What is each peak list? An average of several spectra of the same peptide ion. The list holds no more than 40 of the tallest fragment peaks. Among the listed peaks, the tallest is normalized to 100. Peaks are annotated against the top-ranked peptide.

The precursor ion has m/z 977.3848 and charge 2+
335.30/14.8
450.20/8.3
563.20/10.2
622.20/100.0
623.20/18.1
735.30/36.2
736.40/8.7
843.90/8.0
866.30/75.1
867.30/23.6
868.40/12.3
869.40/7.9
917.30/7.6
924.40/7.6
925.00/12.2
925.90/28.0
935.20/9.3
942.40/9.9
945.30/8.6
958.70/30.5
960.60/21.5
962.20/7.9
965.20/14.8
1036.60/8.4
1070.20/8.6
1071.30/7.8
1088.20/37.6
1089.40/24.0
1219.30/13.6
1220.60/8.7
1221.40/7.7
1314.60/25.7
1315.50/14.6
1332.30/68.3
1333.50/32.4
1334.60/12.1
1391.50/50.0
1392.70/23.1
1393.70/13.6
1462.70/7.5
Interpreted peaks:
ion	m/z
y(2)+ +C(+57.02)R	335.30
y(3)+ +D	450.20
y(5)+ +GD	622.20
y(6)+ +I	735.30
y(7)+ +M	866.30
y(8)+ +V	965.20
y(9)+ +A	1036.60
y(12)+ +PEE	1391.50
y(13)+ +A	1462.70
b(5)+	563.20
b(10)+	1088.20
b(11)+ +M	1219.30
b(12)+ +I	1332.30
b(10)-H2O+	1070.20
b(12)-H2O+	1314.60
y(5)+ iso1	623.20
y(6)+ iso1	736.40
y(7)+ iso1	867.30
b(12)-H2O+ iso1	1315.50
b(12)+ iso1	1333.50
y(12)+ iso1	1392.70
Call: DTDC(+57.02)APEEAVMIGDDC(+57.02)R - near certain
Elemental formula: C75H120N22O33S3 | Calculated mass: 1952.7550 Da | Intensity explained: 71% | Bond coverage: 9 of 16

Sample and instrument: Material from Rattus norvegicus was analysed. Fragmentation was carried out by CID. Fragment tolerance: 0.5 m/z.